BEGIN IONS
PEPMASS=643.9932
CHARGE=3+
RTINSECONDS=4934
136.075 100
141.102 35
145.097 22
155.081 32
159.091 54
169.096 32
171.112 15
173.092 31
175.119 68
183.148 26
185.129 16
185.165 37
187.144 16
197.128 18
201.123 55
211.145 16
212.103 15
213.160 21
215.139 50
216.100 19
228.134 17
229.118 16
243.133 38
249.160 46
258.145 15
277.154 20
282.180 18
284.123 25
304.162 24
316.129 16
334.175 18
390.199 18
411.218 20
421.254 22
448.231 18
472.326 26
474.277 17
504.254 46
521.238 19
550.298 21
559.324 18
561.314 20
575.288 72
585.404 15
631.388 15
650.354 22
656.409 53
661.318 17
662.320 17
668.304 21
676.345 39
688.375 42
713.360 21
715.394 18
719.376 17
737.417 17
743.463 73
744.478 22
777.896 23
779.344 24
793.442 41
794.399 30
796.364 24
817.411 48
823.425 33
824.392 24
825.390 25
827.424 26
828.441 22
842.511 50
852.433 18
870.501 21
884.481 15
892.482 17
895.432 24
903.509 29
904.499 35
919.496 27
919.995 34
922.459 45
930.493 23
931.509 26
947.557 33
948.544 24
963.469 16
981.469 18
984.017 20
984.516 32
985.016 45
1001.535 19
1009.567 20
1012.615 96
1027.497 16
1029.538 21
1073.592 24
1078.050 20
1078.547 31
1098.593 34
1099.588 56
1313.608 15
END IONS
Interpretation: AEHITLEQLVQFMNEK, probable, 90%
Modifications: none
Calculated mass: 1928.9666 Da
Explained intensity: 9%
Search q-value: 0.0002
Observed mass: 1928.958 Da
Ions assigned: y3 = 390.199, y4 = 521.238, y5 = 668.304, y6 = 796.364, y7 = 895.432, b7 = 794.399, b8 = 922.459, y2-H2O = 258.145, y6-NH3 = 779.344, a2 = 173.092

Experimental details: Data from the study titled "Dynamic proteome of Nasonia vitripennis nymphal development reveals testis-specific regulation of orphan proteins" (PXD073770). Sample source (organism): Nasonia vitripennis. Proteolysis: trypsin. Note that the instrument was Q Exactive HF.